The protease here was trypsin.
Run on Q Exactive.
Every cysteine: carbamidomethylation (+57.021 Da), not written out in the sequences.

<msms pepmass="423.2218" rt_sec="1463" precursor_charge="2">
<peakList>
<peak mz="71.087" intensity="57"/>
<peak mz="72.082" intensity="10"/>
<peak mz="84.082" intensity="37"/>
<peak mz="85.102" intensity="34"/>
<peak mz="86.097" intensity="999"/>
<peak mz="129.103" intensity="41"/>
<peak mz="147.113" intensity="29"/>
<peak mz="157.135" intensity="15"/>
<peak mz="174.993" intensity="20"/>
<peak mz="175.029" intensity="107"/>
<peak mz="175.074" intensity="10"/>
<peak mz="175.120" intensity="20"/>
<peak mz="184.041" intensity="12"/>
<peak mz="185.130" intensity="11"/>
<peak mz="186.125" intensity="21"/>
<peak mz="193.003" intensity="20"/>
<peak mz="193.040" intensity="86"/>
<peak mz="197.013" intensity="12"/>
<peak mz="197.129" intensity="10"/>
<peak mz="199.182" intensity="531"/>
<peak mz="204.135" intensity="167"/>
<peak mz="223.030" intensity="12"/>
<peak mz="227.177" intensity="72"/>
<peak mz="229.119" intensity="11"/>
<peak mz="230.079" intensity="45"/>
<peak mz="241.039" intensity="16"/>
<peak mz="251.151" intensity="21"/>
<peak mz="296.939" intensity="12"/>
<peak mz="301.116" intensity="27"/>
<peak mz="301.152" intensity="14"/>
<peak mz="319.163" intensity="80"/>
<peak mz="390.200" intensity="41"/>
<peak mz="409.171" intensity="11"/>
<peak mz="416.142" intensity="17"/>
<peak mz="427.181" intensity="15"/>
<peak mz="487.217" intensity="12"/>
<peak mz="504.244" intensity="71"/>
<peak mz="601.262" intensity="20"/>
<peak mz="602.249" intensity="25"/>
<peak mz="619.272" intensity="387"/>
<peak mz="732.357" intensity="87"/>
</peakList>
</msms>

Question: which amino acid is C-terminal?
Lysine, symbol K.

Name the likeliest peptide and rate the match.
LIDNADGK [almost certain]

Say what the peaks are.
84.082 (imm. K-17) | 86.097 (imm. L/I) | 129.103 (y1-18) | 147.113 (y1) | 186.125 (y2-18) | 199.182 (a2) | 204.135 (y2) | 227.177 (b2) | 229.119 (ID internal) | 230.079 (DN internal) | 301.116 (DNA internal) | 301.152 (y3-18) | 319.163 (y3) | 390.200 (y4) | 416.142 (DNAD internal) | 487.217 (y5-17) | 504.244 (y5) | 601.262 (y6-18) | 602.249 (y6-17) | 619.272 (y6) | 732.357 (y7)

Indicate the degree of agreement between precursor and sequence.
That is an error of 0.0 ppm, since the calculated m/z is 423.2218.

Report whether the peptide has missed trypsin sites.
No.

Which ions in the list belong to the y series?
y1, y2, y3, y4, y5, y6 and y7.

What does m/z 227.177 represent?
m/z 227.177 represents b2, namely the first 2 residues (LI), charge 1+.